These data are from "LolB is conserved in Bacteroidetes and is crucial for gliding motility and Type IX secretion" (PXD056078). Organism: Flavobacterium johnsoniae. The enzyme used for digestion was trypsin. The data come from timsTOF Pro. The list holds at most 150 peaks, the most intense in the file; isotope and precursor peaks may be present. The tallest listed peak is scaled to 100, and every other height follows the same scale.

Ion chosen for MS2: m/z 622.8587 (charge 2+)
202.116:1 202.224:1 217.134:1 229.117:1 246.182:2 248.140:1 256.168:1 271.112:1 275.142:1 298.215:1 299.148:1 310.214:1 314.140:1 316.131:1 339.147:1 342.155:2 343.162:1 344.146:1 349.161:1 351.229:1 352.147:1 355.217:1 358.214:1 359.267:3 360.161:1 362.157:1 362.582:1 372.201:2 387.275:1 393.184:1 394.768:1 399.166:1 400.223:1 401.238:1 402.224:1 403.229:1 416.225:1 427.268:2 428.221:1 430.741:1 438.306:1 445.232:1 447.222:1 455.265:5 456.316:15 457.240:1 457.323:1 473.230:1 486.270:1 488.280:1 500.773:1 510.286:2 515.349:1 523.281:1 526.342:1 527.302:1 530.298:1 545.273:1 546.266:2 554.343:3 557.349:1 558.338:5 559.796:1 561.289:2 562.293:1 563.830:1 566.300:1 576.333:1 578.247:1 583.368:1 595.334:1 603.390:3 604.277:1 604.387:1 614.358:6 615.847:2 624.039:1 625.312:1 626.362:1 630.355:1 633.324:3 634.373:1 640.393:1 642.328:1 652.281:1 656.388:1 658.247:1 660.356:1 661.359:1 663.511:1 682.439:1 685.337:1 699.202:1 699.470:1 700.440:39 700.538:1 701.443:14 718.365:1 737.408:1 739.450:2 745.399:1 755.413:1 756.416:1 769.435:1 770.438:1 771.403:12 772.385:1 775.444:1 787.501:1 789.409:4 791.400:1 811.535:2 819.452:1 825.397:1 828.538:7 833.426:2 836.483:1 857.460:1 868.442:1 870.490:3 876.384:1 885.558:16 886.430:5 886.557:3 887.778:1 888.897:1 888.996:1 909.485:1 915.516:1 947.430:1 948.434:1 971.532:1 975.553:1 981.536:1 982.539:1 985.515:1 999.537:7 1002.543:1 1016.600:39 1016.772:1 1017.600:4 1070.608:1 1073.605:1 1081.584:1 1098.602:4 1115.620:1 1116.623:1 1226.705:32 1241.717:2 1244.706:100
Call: EVMGKPFPIVK
ID confidence: almost certain
Modified residues: none
Formula: C59H97N13O14S
Monoisotopic mass: 1243.6999 Da
Error: +2.4 ppm
Bond coverage: 10 of 10
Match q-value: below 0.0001
Measured neutral mass: 1243.703 Da
Ions assigned:
1244.71	prec
700.44	y6
1016.60	y9
885.56	y8
456.32	y4
701.44	y6 iso1
999.54	b9
828.54	y7
455.27	internal PFPI
558.34	y10(2+)
789.41	b7
1017.60	y9 iso1
1098.60	b10
359.27	y3
886.56	y8 iso1
603.39	y5
246.18	y2
642.33	b6
981.54	b9-18
310.21	internal PIV
229.12	b2
982.54	b9-18 iso1
868.44	b8-18
360.16	b3
545.27	b5
1070.61	a10
1081.58	b10-17
358.21	internal FPI
438.31	y4-18
399.17	b4-18
457.32	y4 iso1